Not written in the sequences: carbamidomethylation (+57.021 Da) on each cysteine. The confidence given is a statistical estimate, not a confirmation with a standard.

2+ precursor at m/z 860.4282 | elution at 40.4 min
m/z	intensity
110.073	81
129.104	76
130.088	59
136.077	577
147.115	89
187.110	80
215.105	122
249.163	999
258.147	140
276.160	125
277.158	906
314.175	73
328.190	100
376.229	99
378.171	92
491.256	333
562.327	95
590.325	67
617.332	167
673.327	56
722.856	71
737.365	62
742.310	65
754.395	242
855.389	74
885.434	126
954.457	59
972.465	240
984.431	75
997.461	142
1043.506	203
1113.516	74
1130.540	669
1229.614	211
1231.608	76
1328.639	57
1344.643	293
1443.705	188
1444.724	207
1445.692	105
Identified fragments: 110.073 is imm H, 129.104 is y1-H2O, 130.088 is y1-NH3, 136.077 is imm Y, 147.115 is y1, 187.110 is int VS, 215.105 is int VD, 249.163 is a2, 258.147 is y2-H2O, 276.160 is y2, 277.158 is b2, 314.175 is int VDV, 328.190 is int LVD, 376.229 is b3, 491.256 is b4, 562.327 is a5, 590.325 is b5, 617.332 is y5, 722.856 is b13++, 737.365 is y6-NH3, 754.395 is y6, 885.434 is y7, 954.457 is y8-H2O, 972.465 is y8, 1043.506 is y9, 1113.516 is y10-NH3, 1130.540 is y10, 1229.614 is y11, 1344.643 is y12, 1443.705 is y13
Peptide call: YLVDVSASMHNNIEK, probability 99%
Modified residues: none | Chemical formula: C74H118N20O25S | Monoisotopic mass: 1718.8298 Da | Error: +7.0 ppm | Bond coverage: 11 of 14 | Taxon: Homo sapiens | Order not fixed by the main ion series: Y1-L2, N11-I13

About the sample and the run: Biological source: Homo sapiens. Note that fragmentation was by HCD.